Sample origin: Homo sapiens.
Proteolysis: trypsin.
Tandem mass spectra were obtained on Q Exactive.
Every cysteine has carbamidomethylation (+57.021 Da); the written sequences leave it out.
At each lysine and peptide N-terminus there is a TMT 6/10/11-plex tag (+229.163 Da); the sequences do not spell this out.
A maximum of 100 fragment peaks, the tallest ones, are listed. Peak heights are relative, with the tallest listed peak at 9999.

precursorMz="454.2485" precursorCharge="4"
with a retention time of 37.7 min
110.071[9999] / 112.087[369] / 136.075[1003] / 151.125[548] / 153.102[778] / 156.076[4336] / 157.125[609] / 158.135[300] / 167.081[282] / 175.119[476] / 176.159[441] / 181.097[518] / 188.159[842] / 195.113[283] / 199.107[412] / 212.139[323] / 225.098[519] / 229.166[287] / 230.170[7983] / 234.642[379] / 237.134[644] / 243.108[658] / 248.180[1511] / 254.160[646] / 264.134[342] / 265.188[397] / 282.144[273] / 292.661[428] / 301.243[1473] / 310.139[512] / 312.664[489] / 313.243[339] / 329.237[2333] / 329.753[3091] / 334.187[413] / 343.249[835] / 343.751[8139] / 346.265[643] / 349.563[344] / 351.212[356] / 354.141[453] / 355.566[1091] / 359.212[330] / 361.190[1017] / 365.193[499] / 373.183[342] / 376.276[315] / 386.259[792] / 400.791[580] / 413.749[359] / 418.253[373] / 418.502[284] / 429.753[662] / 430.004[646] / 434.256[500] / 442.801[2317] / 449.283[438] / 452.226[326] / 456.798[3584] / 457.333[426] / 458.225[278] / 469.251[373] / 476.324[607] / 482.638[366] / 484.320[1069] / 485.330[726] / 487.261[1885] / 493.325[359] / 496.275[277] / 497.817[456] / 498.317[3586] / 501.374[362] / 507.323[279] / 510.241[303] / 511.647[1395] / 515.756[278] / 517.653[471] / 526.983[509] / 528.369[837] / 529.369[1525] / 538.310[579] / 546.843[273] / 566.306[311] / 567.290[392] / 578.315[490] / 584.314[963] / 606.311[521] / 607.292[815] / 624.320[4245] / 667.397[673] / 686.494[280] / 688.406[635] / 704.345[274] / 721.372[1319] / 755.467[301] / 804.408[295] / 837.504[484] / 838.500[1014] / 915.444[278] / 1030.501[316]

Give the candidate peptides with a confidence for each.
- VKPET[+79.9663]PPRQSH [very strong, 99%]

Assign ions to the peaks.
110.071 Imm-H, 112.087 Imm-R-NH3, 156.076 y1, 195.113 int(PP), 225.098 y2-H2O, 230.170 intact tag, 243.108 y2, 254.160 int(PR), 264.134 y4^2, 301.243 a1, 312.664 y5^2, 329.237 b1, 343.751 b2^2, 351.212 int(PPR), 354.141 y3-NH3, 361.190 y6^2, 429.753 precursor-H3PO4^4, 430.004 precursor-H3PO4^4 isotope, 456.798 b4^2, 469.251 int(PRQS), 498.317 b5-H3PO4^2, 510.241 y4-NH3, 515.756 y9-H3PO4^2, 546.843 b6-H3PO4^2, 566.306 int(PPRQS), 606.311 y5-H2O, 607.292 y5-NH3, 624.320 y5, 686.494 b2, 704.345 y6-NH3, 721.372 y6, 804.408 y7-H3PO4, 1030.501 y9-H3PO4

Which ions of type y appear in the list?
y1, y2, y4, y5 and y6.